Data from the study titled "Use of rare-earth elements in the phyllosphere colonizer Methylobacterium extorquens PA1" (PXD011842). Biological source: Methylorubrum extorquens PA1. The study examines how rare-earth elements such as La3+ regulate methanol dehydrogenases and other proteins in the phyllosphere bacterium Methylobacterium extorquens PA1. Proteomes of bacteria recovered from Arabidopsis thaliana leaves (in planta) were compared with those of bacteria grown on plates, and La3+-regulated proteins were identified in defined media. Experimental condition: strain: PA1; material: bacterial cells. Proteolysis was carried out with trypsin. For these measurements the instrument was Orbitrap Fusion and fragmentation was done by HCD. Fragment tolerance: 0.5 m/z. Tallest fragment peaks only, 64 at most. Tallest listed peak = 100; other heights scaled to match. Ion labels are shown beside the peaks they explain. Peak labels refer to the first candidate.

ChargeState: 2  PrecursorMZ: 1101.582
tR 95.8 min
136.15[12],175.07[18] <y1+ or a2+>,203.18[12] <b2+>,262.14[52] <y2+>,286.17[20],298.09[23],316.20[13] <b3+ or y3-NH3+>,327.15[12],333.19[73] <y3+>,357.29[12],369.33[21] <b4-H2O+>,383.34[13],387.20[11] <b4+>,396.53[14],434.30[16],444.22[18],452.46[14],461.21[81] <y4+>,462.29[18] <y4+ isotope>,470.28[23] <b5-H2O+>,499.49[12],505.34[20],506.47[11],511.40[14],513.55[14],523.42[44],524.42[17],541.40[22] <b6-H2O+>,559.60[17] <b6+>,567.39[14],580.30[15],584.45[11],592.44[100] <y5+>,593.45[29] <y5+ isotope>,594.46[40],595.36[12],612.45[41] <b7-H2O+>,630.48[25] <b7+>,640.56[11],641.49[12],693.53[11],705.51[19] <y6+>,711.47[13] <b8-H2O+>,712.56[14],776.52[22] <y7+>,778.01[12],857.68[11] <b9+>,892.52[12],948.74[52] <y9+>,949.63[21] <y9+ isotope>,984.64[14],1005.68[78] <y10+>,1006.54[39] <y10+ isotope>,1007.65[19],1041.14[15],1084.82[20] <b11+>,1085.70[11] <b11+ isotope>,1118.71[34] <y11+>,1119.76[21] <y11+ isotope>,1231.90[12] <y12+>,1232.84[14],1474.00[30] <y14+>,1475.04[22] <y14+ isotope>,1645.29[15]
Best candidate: TTIATAAVQNLLGGDALMQASR
Confidence: 99%
Modifications: none | Monoisotopic mass: 2201.1474 Da | Matched intensity: 65% | Bonds covered: 16 of 21 | Source protein: Short-chain dehydrogenase/reductase SDR (TK0001_1938, A0A2N9AN17) | Position in protein: 195-216 | Species: Methylorubrum extorquens | Observed mass: 2201.149 Da